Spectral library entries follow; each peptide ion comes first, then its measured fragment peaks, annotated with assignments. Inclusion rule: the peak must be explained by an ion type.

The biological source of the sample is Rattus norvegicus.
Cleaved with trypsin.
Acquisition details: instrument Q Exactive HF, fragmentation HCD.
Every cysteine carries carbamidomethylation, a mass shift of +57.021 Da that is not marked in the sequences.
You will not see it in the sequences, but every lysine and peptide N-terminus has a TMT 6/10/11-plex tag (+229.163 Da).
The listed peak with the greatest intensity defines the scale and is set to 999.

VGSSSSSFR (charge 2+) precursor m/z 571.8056
175.119 ; intensité 999 <y1>
230.170 ; intensité 948 <intact tag>
814.370 ; intensité 883 <y8>
120.081 ; intensité 695 <immonium F>
821.417 ; intensité 518 <b7>
301.244 ; intensité 420 <a1>
562.802 ; intensité 403 <precursor-H2O++>
305.162 ; intensité 395 <y2-NH3>
329.241 ; intensité 393 <b1>
734.388 ; intensité 375 <b6>
158.092 ; intensité 345 <y1-NH3>
968.477 ; intensité 284 <b8>
647.360 ; intensité 260 <b5>
803.412 ; intensité 232 <b7-H2O>
560.328 ; intensité 156 <b4>
112.087 ; intensité 148 <immonium R-NH3>
322.188 ; intensité 130 <y2>
473.295 ; intensité 128 <b3>
563.296 ; intensité 124 <precursor-NH3++>
793.430 ; intensité 113 <a7>
940.496 ; intensité 108 <a8>
Confidence: secure, 99%

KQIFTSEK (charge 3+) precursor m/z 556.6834
230.171 ; intensité 999 <intact tag>
376.276 ; intensité 760 <y1>
414.789 ; intensité 398 <b3++>
840.476 ; intensité 350 <y5>
358.248 ; intensité 333 <b2++>
693.400 ; intensité 309 <y4>
488.322 ; intensité 290 <b4++>
592.352 ; intensité 226 <y3>
120.081 ; intensité 223 <immonium F>
538.848 ; intensité 126 <b5++>
505.322 ; intensité 112 <y2>
953.555 ; intensité 111 <y6>
294.216 ; intensité 105 <b1++>
551.010 ; intensité 101 <precursor-NH3+++>
646.877 ; intensité 93 <b7++>
101.072 ; intensité 75 <immonium Q>
102.056 ; intensité 73 <immonium E>
Confidence: secure, 99%

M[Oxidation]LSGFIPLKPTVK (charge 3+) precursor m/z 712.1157
690.783 ; intensité 999 <precursor-CH4SO+++>
230.171 ; intensité 329 <intact tag>
673.449 ; intensité 320 <y4>
120.081 ; intensité 233 <immonium F>
620.925 ; intensité 228 <y7++>
376.277 ; intensité 138 <y1>
830.496 ; intensité 96 <b11++>
731.455 ; intensité 83 <b9++>
717.411 ; intensité 70 <b5-CH4SO>
1240.855 ; intensité 67 <y7>
781.413 ; intensité 54 <b5>
894.499 ; intensité 44 <b6>
515.858 ; intensité 38 <y5++>
779.510 ; intensité 37 <y10++>
475.348 ; intensité 34 <y2>
823.027 ; intensité 33 <y11++>
377.208 ; intensité 32 <b1>
879.568 ; intensité 28 <y12++>
568.407 ; intensité 28 <int(PLK)>
634.352 ; intensité 25 <b4>
1030.708 ; intensité 21 <y5>
Confidence: secure, 99%

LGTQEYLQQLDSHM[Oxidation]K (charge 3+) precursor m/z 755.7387
376.276 ; intensité 999 <y1>
734.406 ; intensité 601 <precursor-CH4SO+++>
921.489 ; intensité 340 <b6>
758.429 ; intensité 333 <b5>
230.170 ; intensité 320 <intact tag>
136.076 ; intensité 307 <immonium Y>
1034.572 ; intensité 199 <b7>
101.072 ; intensité 195 <immonium Q>
110.072 ; intensité 180 <immonium H>
459.315 ; intensité 171 <y2-CH4SO>
798.433 ; intensité 159 <y5-CH4SO>
747.409 ; intensité 144 <y4>
862.439 ; intensité 137 <y5>
1162.630 ; intensité 121 <b8>
523.312 ; intensité 109 <y2>
911.523 ; intensité 92 <y6-CH4SO>
749.736 ; intensité 86 <precursor-H2O+++>
298.690 ; intensité 83 <y3-CH4SO++>
342.207 ; intensité 80 <y4-CH4SO++>
629.383 ; intensité 78 <b4>
343.255 ; intensité 76 <b1>
683.405 ; intensité 75 <y4-CH4SO>
596.376 ; intensité 66 <y3-CH4SO>
374.208 ; intensité 65 <y4++>
975.519 ; intensité 65 <y6>
330.689 ; intensité 63 <y3++>
1518.810 ; intensité 61 <b11>
269.126 ; intensité 60 <int(GTQ-H2O)>
506.286 ; intensité 59 <y2-NH3>
660.374 ; intensité 57 <y3>
287.135 ; intensité 52 <int(GTQ)>
Confidence: secure, 99%